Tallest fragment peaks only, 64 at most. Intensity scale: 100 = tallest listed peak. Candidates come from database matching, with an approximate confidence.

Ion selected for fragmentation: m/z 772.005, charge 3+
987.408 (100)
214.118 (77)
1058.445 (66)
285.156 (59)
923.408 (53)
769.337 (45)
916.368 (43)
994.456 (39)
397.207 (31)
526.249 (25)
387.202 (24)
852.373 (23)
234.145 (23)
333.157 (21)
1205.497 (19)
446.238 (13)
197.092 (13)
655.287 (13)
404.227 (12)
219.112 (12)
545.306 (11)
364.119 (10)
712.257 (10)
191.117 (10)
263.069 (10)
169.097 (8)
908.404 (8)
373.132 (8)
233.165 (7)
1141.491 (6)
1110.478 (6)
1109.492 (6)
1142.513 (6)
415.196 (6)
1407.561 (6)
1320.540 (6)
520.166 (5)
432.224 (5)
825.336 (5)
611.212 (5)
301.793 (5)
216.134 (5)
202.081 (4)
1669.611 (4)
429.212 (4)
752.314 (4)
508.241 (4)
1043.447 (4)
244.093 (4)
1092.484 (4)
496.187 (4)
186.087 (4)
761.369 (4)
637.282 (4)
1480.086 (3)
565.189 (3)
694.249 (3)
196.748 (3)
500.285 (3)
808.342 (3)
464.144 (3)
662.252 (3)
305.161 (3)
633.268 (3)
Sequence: VNAFLTDM(ox)SNFAAM(ox)NEEYSK [near certain, 99%]
Chemical formula: C99H148N24O36S2
Calculated mass: 2312.9929 Da
Bonds covered: 14 of 19
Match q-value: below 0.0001
Organism: Sordaria macrospora
What each peak is:
y8 987.408
b2 214.118
y9 1058.445
b3 285.156
y8-64 923.408
y6 769.337
y7 916.368
y3 397.207
y4 526.249
y7-64 852.373
y2 234.145
internal NAF 333.157
y10 1205.497
internal NAFL 446.238
b2-17 197.092
y5 655.287
a4 404.227
internal AF 219.112
b5 545.306
internal TDM(ox) 364.119
internal AF-28 191.117
internal DM(ox) 263.069
b8 908.404
internal NEE 373.132
b10 1109.492
b4-17 415.196
internal M(ox)NEE 520.166
b4 432.224
y2-18 216.134
internal SN 202.081
y6-17 752.314
y4-18 508.241
internal NE 244.093
internal M(ox)SNF 496.187
internal NA 186.087
y5-18 637.282
internal DM(ox)SN 464.144

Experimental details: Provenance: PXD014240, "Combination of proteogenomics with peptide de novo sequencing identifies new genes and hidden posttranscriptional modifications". Origin (species): Sordaria macrospora. Sample details: strain: R19027 (wild type); genotype: wild type; genome: PRJNA391581; material: mycelium; time: 7 days; medium: BMM liquid medium; method: trypsin digestion, pH 8. Digest: trypsin.